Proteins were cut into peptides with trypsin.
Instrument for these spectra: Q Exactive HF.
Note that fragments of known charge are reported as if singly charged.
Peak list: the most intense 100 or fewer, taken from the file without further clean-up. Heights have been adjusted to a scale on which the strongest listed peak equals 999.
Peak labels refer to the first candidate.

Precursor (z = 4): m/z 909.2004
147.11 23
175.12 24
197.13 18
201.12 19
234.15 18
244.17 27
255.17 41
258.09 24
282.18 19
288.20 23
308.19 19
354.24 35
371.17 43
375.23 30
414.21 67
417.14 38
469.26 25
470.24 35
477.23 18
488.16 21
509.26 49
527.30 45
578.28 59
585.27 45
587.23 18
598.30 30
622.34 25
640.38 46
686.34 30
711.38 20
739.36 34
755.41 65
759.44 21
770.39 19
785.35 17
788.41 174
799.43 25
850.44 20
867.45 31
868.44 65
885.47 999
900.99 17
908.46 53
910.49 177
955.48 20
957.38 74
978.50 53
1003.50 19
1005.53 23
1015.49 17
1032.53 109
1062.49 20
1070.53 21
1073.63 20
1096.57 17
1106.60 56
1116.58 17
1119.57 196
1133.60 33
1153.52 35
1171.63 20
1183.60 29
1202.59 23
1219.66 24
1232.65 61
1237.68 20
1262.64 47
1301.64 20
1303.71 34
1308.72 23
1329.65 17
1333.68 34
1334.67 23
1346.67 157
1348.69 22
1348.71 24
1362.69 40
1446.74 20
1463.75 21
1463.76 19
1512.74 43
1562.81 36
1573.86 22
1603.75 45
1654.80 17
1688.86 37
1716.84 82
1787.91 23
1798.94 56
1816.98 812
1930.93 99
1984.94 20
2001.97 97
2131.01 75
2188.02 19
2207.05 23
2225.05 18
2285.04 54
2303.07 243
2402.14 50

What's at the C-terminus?
It is lysine (K).

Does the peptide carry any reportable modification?
Yes (carbamidomethylation on C13).

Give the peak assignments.
147.11 y1 +K | 477.23 y4 +NSE | 578.28 y5 +T | 788.41 y7 +PI | 885.47 y8 +P | 1032.53 y9 +F | 1119.57 y10 +S | 1232.65 y11 +I | 1446.74 y13 +DV | 414.21 b3 +YLH | 527.30 b4 +L | 640.38 b5 +L | 755.41 b6 +D | 1183.60 b10 | 1346.67 b11 +Y | 1603.75 b13 +PC(cam) | 1716.84 b14 +L | 1930.93 b16 +VD | 2001.97 b17 +A | 2131.01 b18 +E | 2188.02 b19 +G | 2303.07 b20 +D | 2402.14 b21 +V | 867.45 y8-H2O | 868.44 y8-NH3 | 1329.65 b11-NH3 | 1984.94 b17-NH3 | 2285.04 b20-H2O | 201.12 IS internal | 308.19 PPI internal | 371.17 PC(cam)L internal | 470.24 PC(cam)LV internal | 585.27 PC(cam)LVD internal

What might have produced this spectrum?
1. YLHLLDGKENYPC(cam)LVDAEGDVISFPPITNSEK - 99%

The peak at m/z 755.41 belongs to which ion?
Ion b6 is the peak at m/z 755.41: the first 6 residues (YLHLLD), charge 1+.

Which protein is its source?
Leucine rich repeat containing 47 (A0A8C2M7L6), residues 496 to 527 (not unique: other genes encoding it, 2).

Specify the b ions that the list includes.
b3, b4, b5, b6, b10, b11, b13, b14, b16, b17, b18, b19, b20 and b21.